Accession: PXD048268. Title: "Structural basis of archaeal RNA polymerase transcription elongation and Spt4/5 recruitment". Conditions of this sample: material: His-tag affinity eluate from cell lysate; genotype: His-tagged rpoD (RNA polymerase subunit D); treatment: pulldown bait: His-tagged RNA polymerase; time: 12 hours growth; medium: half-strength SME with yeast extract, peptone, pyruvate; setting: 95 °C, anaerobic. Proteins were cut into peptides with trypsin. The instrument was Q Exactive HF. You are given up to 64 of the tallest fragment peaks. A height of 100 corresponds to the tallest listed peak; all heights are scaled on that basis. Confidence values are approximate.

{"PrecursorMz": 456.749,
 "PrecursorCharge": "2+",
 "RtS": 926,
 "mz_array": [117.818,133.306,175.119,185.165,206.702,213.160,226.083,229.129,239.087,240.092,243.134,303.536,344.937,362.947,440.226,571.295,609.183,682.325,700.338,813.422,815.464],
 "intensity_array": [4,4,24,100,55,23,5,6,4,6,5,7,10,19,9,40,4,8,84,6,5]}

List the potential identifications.
VIENPANR
Confidence: 99%
Not ruled out: none

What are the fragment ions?
185.165 -> a2, 700.338 -> y6, 571.295 -> y5, 175.119 -> y1, 213.160 -> b2, 440.226 -> y4-NH3, 682.325 -> y6-H2O, 229.129 -> y4++, 813.422 -> y7, 243.134 -> internal IE

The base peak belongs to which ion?
At m/z 185.165 the ion is a2, which denotes the first 2 residues (VI), charge 1+, minus CO.